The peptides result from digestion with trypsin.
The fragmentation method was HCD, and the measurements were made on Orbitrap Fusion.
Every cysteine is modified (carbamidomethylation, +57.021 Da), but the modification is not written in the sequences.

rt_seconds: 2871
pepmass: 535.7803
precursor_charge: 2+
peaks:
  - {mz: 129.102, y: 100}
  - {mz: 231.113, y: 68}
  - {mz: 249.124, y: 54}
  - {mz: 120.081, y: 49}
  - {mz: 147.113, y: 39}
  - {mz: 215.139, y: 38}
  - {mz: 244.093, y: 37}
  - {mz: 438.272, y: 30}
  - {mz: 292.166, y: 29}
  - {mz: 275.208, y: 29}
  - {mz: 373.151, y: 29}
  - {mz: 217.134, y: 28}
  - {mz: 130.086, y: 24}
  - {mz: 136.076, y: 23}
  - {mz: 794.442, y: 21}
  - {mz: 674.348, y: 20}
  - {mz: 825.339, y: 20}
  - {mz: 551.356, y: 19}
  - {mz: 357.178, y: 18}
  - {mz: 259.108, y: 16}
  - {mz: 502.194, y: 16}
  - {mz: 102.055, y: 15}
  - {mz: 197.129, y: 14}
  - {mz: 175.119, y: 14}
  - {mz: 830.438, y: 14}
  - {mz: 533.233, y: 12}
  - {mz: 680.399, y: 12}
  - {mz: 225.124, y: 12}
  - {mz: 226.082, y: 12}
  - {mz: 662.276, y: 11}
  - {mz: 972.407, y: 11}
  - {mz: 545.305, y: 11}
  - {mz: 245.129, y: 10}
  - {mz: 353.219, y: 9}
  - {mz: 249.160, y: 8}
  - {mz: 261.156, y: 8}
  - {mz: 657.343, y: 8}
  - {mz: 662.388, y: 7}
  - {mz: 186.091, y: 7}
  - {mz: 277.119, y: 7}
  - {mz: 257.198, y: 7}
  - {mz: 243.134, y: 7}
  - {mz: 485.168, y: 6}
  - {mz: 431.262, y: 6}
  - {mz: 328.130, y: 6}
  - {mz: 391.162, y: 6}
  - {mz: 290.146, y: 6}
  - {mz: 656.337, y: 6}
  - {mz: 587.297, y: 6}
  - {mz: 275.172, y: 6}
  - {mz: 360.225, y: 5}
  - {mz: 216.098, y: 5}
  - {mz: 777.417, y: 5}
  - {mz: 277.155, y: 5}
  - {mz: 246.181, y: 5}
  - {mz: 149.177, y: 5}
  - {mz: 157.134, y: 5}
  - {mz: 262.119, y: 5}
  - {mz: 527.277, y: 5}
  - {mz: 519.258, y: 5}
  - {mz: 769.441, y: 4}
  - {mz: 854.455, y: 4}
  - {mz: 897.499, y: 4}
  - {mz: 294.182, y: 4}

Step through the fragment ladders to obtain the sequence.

The precursor appears at m/z 535.7803 with charge 2+; its neutral mass is 1069.546 Da.

With water plus a proton (19.018) as the starting point, the y ladder from the C-terminus reads:
y1 147.113: +128.095 = K
y2 275.208: +128.095 = K
y3 438.272: +163.064 = Y
y4 551.356: +113.084 = L/I
y5 680.399: +129.043 = E
y6 794.442: +114.043 = N
From the last y ion to the whole peptide (MH+): 276.11 = a mass that would fit E + F

b ions: N-terminus first, starting mass one proton (1.007):
b2 277.119: +276.112 = a mass that would fit E + F
b3 391.162: +114.043 = N

These steps get as far as [276.112 Da]NELYKK, leaving the gaps open. L = Leu or Ile.

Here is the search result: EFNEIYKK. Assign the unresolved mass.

EF accounts for the 276.112 gap (calc. 276.111).
Peptide mass: 1069.544 Da (calculated).

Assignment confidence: 0.99
Interpreted peaks: {"y_1-18": 129.102, "a_2": 249.124, "imm(F)": 120.081, "y_1": 147.113, "y_3": 438.272, "y_2": 275.208, "b_3-18": 373.151, "y_1-17": 130.086, "imm(Y)": 136.076, "y_6": 794.442, "y_4": 551.356, "int NEI": 357.178, "b_2-18": 259.108, "b_4-18": 502.194, "a_1": 102.055, "y_5": 680.399, "y_5-18": 662.388, "b_2": 277.119, "y_2-18": 257.198, "b_3": 391.162, "y_6-17": 777.417}